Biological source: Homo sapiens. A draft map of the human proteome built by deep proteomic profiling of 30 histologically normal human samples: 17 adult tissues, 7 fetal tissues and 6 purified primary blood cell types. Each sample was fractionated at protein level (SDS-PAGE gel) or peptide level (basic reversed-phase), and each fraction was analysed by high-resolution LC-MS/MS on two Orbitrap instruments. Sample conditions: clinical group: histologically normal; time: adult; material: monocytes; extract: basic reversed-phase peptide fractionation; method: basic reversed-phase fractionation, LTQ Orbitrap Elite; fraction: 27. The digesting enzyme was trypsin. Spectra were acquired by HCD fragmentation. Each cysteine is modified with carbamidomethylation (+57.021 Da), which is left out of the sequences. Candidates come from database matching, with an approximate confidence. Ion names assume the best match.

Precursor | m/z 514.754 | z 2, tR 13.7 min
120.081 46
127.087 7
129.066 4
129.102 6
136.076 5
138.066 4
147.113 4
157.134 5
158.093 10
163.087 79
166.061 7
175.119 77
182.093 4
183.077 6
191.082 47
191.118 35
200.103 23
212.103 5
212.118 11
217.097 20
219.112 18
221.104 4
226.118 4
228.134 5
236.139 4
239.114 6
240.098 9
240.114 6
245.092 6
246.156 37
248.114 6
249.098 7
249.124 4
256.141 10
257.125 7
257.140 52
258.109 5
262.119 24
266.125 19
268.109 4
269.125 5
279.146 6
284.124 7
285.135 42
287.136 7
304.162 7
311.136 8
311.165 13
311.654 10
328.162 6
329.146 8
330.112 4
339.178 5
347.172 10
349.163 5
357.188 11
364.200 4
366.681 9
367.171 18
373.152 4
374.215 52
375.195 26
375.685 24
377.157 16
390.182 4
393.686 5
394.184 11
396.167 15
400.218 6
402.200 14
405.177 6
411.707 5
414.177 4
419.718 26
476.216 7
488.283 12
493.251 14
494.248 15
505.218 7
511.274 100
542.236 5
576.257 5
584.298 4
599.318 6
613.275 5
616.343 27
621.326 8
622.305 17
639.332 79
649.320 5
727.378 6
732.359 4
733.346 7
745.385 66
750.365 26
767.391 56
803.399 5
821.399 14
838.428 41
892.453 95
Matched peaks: 175.12 -> y1+ +R | 246.16 -> y2+ +A | 374.22 -> y3+ +Q | 511.27 -> y4+ +H | 256.14 -> y4++ | 639.33 -> y5+ +Q | 767.39 -> y6+ +Q | 838.43 -> y7+ +A | 419.72 -> y7++ | 191.08 -> b1+ +[+43.0058]-F | 262.12 -> b2+ +A | 390.18 -> b3+ +Q | 158.09 -> y1-NH3+ | 357.19 -> y3-NH3+ | 494.25 -> y4-NH3+ | 622.31 -> y5-NH3+ | 311.65 -> y5-NH3++ | 750.37 -> y6-NH3+ | 375.69 -> y6-NH3++ | 821.40 -> y7-NH3+ | 373.15 -> b3-NH3+ | 163.09 -> a1+ | 200.10 -> int AQ | 257.13 -> int QQ | 266.13 -> int QH | 328.16 -> int AQQ | 394.18 -> int QQH | 120.08 -> immonium F
Leading candidate: [+43.0058]-FAQQHQAR, 99%
Modifications: carbamylation on the N-terminus; Chemical formula: C43H65N17O13; Calculated monoisotopic mass: 1027.4948 Da; Matched intensity: 52%; Organism: Homo sapiens; Measured neutral mass: 1027.493 Da